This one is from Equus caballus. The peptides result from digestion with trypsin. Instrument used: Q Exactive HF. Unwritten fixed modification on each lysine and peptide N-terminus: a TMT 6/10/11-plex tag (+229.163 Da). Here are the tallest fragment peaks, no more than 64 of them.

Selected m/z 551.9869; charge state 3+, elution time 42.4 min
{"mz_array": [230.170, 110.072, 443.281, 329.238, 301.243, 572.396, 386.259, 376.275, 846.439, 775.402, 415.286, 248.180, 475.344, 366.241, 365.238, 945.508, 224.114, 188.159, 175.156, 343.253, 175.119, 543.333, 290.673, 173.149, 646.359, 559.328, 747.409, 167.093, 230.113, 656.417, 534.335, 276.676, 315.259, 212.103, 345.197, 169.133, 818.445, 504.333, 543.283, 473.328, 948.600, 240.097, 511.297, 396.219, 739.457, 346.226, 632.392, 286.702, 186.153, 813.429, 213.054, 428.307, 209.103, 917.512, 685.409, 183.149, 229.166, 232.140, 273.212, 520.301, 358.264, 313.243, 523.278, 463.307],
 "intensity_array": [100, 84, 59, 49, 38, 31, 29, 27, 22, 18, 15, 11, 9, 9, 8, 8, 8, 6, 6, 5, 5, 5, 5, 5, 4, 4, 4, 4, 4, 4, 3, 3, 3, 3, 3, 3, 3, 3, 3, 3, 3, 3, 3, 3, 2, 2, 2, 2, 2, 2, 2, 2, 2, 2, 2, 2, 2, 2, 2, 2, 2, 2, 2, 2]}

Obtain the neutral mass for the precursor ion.
1652.939 Da. Working: subtract the proton mass 1.00728 from the m/z, then multiply by 3.

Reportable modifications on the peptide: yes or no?
Negative.

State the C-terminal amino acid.
Lysine (K).

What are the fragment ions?
376.275 -> y1 +K; 475.344 -> y2 +V; 572.396 -> y3 +P; 286.702 -> y3^2; 343.253 -> b1 +I; 559.328 -> b3 +SE; 646.359 -> b4 +S; 775.402 -> b5 +E; 846.439 -> b6 +A; 945.508 -> b7 +V; 358.264 -> y1-H2O; 315.259 -> a1; 747.409 -> a5; 818.445 -> a6; 917.512 -> a7; 110.072 -> imm. H; 230.170 -> whole tag

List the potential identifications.
  ISESEAVHPVK 0.99